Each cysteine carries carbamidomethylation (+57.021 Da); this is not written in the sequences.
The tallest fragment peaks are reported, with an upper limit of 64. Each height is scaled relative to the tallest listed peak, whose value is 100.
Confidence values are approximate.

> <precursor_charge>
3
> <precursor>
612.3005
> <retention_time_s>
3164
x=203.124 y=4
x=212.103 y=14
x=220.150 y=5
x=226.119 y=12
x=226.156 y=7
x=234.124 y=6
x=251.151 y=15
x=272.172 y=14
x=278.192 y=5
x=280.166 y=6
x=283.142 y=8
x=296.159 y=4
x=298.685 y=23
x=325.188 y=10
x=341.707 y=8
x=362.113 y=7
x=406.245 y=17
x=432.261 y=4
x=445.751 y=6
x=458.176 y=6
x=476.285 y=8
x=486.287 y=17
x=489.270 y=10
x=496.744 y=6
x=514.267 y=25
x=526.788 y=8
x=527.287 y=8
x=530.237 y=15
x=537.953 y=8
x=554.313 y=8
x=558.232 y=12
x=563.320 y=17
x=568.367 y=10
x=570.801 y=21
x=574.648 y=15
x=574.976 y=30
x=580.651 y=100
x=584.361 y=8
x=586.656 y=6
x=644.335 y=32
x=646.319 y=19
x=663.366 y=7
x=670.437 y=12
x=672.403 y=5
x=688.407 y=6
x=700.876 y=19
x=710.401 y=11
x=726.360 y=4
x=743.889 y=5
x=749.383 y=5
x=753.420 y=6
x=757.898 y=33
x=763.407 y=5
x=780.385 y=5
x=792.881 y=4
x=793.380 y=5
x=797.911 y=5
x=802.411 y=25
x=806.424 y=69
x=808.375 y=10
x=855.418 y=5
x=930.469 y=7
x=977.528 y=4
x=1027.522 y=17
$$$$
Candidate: LHPPS(ph)PVPQGVCPAHR(+6)
Confidence: fairly confident
PTMs: phosphorylation on S5 and a heavy SILAC label on R16 | Chemical formula: C71[13C]6H122N25O23PS | Mass error: -0.5 ppm | Share of listed intensity explained: 20% | Bonds covered: 6 of 15 | Source protein: E3 ubiquitin-protein ligase TRIM11 (TRIM11, Q96F44) | Position in protein: 81-96 | Neutral mass: 1833.880 Da | Order taken from the database: L1-H2, P3-V7, G10-V11, P13-R16
Fragment ions: y(7)+ (802.41), y(9)++ (514.27), y(5)+ (646.32), y(9)+ (1027.52), y(4)+ (486.29), b(2)+ (251.15), b(7)-H3PO4+ (710.40), b(7)+ (808.38), y(8)+ (930.47), a(7)+ (780.39), y(14)-H3PO4++ (743.89), y(14)++ isotope (793.38), y(14)++ (792.88)

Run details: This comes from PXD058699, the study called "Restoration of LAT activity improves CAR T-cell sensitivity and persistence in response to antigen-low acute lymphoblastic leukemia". Organism: Homo sapiens. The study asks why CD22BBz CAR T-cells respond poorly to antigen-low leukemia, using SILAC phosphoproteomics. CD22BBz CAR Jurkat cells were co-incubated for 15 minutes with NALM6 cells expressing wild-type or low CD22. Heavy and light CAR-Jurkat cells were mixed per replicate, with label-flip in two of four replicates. Sample conditions: strain: Jurkat (CD22BBz CAR clone) co-incubated with NALM6; material: cells; time: 15 min co-incubation; extract: phosphopeptides (TiO2 and Fe-NTA enrichment); fraction: high pH fraction 11. Proteolytic enzyme: trypsin. Instrument: Q Exactive HF-X, HCD.